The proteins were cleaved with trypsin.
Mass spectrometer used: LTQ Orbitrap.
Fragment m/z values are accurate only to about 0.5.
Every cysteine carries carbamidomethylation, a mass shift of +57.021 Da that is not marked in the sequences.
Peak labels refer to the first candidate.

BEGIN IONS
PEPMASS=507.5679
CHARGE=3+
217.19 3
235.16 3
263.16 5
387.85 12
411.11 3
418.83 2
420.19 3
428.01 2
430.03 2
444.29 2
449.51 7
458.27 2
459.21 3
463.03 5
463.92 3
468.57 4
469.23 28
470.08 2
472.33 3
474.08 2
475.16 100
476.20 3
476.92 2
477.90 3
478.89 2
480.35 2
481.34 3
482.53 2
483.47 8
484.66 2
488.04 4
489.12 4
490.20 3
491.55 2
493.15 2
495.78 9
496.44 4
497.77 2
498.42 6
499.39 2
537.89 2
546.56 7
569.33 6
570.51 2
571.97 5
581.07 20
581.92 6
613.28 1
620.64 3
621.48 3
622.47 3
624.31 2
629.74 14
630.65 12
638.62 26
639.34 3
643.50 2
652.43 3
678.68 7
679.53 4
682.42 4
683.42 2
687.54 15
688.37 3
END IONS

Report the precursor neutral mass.
(m/z − 1.00728) × 3 = 1519.682 Da.

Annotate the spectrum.
m/z 498.42: y4
m/z 569.33: y5 +A
m/z 682.42: y6 +L
m/z 629.74: y11^2+
m/z 687.54: y12^2+ +D
m/z 263.16: b2 +FD
m/z 430.03: b3 +S(ph)
m/z 469.23: b4-18
m/z 613.28: b6-98
m/z 235.16: a2
m/z 387.85: b10^3+ or y11-98^3+
m/z 581.07: b10^2+ or y11-98^2+
m/z 638.62: y12-98^2+ or b12-98^2+
m/z 475.16: precursor-98^3+
m/z 470.08: b4-18 isotope
m/z 499.39: y4 isotope
m/z 570.51: y5 isotope
m/z 683.42: y6 isotope

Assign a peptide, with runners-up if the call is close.
FDS(ph)GHSQLAHTLK 0.90 / FDSGHS(ph)QLAHTLK 0.10
The doubt is over which residue is modified.

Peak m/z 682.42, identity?
What appears at m/z 682.42 is y6, namely the last 6 residues (LAHTLK), charge 1+.

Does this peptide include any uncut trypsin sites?
Missed sites: 0.

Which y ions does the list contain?
y4, y5, y6, y11 and y12.

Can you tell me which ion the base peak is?
The peak at m/z 475.16 comes from precursor-98^3+, that is, the whole peptide after loss of phosphoric acid.